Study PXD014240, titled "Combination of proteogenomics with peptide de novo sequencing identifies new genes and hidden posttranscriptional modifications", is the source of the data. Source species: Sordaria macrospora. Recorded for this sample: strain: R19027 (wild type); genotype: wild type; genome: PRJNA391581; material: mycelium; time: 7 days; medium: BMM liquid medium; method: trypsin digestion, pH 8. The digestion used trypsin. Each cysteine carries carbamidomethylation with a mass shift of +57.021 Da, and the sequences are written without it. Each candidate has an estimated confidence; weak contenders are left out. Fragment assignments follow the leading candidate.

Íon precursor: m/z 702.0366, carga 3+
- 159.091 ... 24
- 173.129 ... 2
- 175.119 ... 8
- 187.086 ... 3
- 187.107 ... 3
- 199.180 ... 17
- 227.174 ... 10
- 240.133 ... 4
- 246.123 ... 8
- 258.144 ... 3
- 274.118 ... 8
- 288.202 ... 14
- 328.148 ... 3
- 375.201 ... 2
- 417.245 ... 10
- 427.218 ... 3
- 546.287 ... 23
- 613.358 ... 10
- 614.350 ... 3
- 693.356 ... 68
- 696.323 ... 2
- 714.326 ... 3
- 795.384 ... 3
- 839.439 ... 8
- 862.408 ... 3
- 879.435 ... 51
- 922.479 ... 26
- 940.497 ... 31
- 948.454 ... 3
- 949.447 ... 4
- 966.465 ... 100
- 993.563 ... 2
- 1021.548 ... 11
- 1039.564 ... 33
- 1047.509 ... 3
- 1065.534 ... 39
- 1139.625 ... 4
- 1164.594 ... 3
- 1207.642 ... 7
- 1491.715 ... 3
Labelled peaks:
175.12,y1 +R
288.20,y2 +L
417.25,y3 +E
546.29,y4 +E
693.36,y5 +F
879.44,y6 +W
966.47,y7 +S
1065.53,y8 +V
1164.59,y9 +V
227.17,b2 +LL
613.36,b5 +EKE
940.50,b8 +PET
1039.56,b9 +V
862.41,y6-NH3
948.45,y7-H2O
949.45,y7-NH3
922.48,b8-H2O
1021.55,b9-H2O
199.18,a2
187.11,int(VS)
240.13,int(EK-H2O)
246.12,int(SW-CO)
258.14,int(EK)
274.12,int(SW)
328.15,int(PET)
427.22,int(PETV)
159.09,imm. W
First choice: LLEKEPETVVSWFEELR (99%)
Modifications: none
Formula: C97H150N22O30
Calculated monoisotopic mass: 2103.0888 Da
Intensity explained: 92%
Bond coverage: 11 of 16
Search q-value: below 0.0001
From protein: Presequence protease, mitochondrial (SMACR_03974, A0A8S9A2H5)
Protein positions: 722-738
Observed mass: 2103.088 Da
Order not fixed by the main ion series: E3-E5, P6-T8